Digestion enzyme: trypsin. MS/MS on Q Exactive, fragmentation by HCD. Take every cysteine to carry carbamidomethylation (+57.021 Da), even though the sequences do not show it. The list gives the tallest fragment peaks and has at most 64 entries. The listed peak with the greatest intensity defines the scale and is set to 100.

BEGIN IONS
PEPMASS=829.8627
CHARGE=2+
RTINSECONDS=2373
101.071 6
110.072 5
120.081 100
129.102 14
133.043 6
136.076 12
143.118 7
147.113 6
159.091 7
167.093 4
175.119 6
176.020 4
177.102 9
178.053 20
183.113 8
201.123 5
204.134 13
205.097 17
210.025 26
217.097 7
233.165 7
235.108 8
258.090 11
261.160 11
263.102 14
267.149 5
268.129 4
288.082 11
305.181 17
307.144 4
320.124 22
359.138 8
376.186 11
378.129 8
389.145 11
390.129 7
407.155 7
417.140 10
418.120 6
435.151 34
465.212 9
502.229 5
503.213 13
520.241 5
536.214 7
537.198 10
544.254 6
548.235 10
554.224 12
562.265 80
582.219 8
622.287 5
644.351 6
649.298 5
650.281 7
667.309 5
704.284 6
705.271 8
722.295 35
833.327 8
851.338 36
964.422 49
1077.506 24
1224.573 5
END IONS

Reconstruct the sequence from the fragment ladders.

At charge 2+, a precursor m/z of 829.8627 gives a neutral mass of 1657.711 Da.

The y series goes from the C-terminus, and its starting value is water plus a proton (19.018):
y1 147.113: +128.095 = K
y2 204.134: +57.021 = G
y3 305.181: +101.047 = T
y4 465.212: +160.031 = C(+57.02)
y5 562.265: +97.053 = P
y6 722.295: +160.030 = C(+57.02)
y7 851.338: +129.043 = E
y8 964.422: +113.084 = L/I
y9 1077.506: +113.084 = L/I
y10 1224.573: +147.067 = F
What is left from the last y ion to MH+: 434.15 = a stretch that the mass alone does not identify

Start at 1.007 (a proton) and follow the b series from the N-terminus:
b2 205.097: +204.090 = tentatively F + G, order unknown
b3 320.124: +115.027 = D
b4 435.151: +115.027 = D
b5 582.219: +147.068 = F

The steps fix {204.090}DDFLLECPCTGK, where a mass stands for residues that they leave open. Read L as L or I.

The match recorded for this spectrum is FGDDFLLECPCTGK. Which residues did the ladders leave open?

FG accounts for the 204.090 gap (calc. 204.090).
The peptide's calculated mass is 1657.712 Da.

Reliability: 0.99
Peak assignments: 120.081 immonium F, 129.102 y1-18, 133.043 immonium C(cam), 147.113 y1, 177.102 a2, 204.134 y2, 205.097 b2, 233.165 int(FL-28), 235.108 int(DF-28), 258.090 int(CP), 261.160 int(FL), 263.102 int(DF), 288.082 int(GDD), 305.181 y3, 320.124 b3, 359.138 int(PCT), 376.186 int(DFL), 378.129 int(DDF), 407.155 a4, 417.140 b4-18, 418.120 int(CPC), 435.151 b4, 465.212 y4, 544.254 y5-18, 554.224 a5, 562.265 y5, 582.219 b5, 704.284 y6-18, 705.271 y6-17, 722.295 y6, 833.327 y7-18, 851.338 y7, 964.422 y8, 1077.506 y9, 1224.573 y10